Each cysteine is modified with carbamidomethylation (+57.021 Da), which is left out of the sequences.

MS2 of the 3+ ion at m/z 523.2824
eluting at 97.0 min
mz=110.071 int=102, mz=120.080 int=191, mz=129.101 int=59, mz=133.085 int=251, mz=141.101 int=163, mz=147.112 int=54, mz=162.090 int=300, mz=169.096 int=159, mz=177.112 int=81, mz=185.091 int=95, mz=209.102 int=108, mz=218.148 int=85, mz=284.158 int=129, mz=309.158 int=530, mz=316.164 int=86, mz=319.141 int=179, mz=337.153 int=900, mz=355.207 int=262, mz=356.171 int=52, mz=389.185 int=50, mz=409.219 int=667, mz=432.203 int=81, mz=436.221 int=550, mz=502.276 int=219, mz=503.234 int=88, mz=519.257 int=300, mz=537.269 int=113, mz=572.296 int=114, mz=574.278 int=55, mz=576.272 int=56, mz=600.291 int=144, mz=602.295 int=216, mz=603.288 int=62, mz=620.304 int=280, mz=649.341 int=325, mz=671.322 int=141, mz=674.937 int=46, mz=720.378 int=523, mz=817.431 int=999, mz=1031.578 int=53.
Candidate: (+42.01)-FFVTTLPAFFHAK, high
PTMs: acetylation on the N-terminus | Share of listed intensity explained: 86% | Measured neutral mass: 1566.825 Da
Identified fragments:
110.071 immonium H
120.080 immonium F
129.101 y1-H2O
141.101 int. PA-CO
147.112 y1
162.090 a1
169.096 int. PA
209.102 int. HA
218.148 y2
309.158 a2
316.164 int. PAF
319.141 b2-H2O
337.153 b2
355.207 y3
356.171 int. FHA
409.219 y7++
432.203 int. FFH
436.221 b3
502.276 y4
503.234 int. AFFH
519.257 b4-H2O
537.269 b4
600.291 int. PAFFH
620.304 b5-H2O
649.341 y5
671.322 int. PAFFHA
720.378 y6
817.431 y7

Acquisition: The specimen is from Homo sapiens. For digestion, trypsin was used. Fragmentation was carried out by HCD.